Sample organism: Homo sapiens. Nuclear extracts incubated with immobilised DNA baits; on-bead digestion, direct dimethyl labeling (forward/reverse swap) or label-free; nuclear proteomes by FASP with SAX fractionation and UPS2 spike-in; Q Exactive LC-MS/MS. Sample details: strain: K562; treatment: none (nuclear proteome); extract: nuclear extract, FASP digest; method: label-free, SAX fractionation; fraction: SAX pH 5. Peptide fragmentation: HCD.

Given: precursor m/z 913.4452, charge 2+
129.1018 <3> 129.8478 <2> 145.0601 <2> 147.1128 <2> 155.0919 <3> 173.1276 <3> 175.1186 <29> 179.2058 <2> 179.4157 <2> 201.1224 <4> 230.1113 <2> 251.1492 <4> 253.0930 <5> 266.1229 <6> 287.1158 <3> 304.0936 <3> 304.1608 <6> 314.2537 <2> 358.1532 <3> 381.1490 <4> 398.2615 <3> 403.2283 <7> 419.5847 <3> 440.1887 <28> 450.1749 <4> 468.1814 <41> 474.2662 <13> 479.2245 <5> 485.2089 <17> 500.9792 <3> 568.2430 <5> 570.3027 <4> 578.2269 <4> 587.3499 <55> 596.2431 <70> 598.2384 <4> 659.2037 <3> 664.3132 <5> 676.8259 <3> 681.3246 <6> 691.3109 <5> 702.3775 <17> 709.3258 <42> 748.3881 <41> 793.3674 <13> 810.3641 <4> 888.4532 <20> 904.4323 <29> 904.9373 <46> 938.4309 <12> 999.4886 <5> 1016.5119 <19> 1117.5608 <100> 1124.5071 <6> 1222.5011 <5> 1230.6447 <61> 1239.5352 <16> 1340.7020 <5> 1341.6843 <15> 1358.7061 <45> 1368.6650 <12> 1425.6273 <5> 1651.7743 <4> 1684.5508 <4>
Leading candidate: SGADHQITQWDLAVER, 99%
PTMs: none
Chemical formula: C78H120N24O27
Calculated monoisotopic mass: 1824.8755 Da
Error: +0.2 ppm
Share of listed intensity explained: 86%
Taxon: Homo sapiens
Order not shown by the fragments: S1-G2, A3-D4
Peak assignments: 145.0601 [b2], 175.1186 [y1], 230.1113 [int. TQ], 253.0930 [int. DH], 266.1229 [int. HQ], 304.1608 [y2], 381.1490 [int. DHQ], 403.2283 [y3], 440.1887 [a5], 450.1749 [b5-H2O], 468.1814 [b5], 474.2662 [y4], 568.2430 [a6], 578.2269 [b6-H2O], 587.3499 [y5], 596.2431 [b6], 691.3109 [b7-H2O], 702.3775 [y6], 709.3258 [b7], 748.3881 [y12^2+], 810.3641 [b8], 888.4532 [y7], 904.4323 [parent-H2O^2+], 904.9373 [parent-NH3^2+], 938.4309 [b9], 999.4886 [y8-NH3], 1016.5119 [y8], 1117.5608 [y9], 1124.5071 [b10], 1222.5011 [b11-NH3], 1230.6447 [y10], 1239.5352 [b11], 1340.7020 [y11-H2O], 1341.6843 [y11-NH3], 1358.7061 [y11], 1651.7743 [b15]